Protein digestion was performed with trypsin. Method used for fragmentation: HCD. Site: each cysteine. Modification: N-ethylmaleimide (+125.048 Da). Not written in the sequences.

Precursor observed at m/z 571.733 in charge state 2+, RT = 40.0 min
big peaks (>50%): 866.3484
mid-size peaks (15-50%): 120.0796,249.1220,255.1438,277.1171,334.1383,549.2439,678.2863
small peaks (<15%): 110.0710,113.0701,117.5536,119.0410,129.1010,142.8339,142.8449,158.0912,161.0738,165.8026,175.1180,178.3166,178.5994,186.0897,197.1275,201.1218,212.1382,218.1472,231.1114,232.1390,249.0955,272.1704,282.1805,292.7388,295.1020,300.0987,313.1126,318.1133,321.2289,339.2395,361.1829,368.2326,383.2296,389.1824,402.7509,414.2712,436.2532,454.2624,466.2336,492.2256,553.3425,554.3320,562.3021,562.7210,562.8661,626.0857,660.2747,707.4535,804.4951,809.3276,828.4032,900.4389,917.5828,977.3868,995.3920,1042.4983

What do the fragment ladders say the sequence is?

The precursor ion (m/z 571.733, charge 2+) has a neutral mass of 1141.451 Da.

The y-ion series, read from the C-terminus, with a start of 19.018 (water plus a proton):
y1 175.1180: +156.1002 = R
y2 232.1390: +57.0210 = G
y3 361.1829: +129.0439 = E
y4 492.2256: +131.0427 = M
y5 549.2439: +57.0183 = G
y6 678.2863: +129.0424 = E
y7 809.3276: +131.0413 = M
y8 866.3484: +57.0208 = G
y9 995.3920: +129.0436 = E
From the last y ion up to MH+: 147.07 = F

Start at 1.007 (a proton) and follow the b series from the N-terminus:
b2 277.1171: +276.1098 = a gap, perhaps E + F
b3 334.1383: +57.0212 = G

The peptide that matches is FEGMEGMEGR, with a calculated mass of 1141.453 Da.

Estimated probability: 0.99
Ion assignments: imm F at 120.0796, y1-NH3 at 158.0912, y1 at 175.1180, y2 at 232.1390, a2 at 249.1220, b2 at 277.1171, internal EGM-H2O at 300.0987, internal EGM at 318.1133, b3 at 334.1383, y3 at 361.1829, y4 at 492.2256, y5 at 549.2439, precursor-H2O(2+) at 562.7210, y6-H2O at 660.2747, y6 at 678.2863, y7 at 809.3276, y8 at 866.3484, y9-H2O at 977.3868, y9 at 995.3920
Probable second peptide in the scan: KPLPPPVPAVK (2+, m/z 571.87): b3 at 339.2395, y4 at 414.2712, y8 at 804.4951, y9 at 917.5828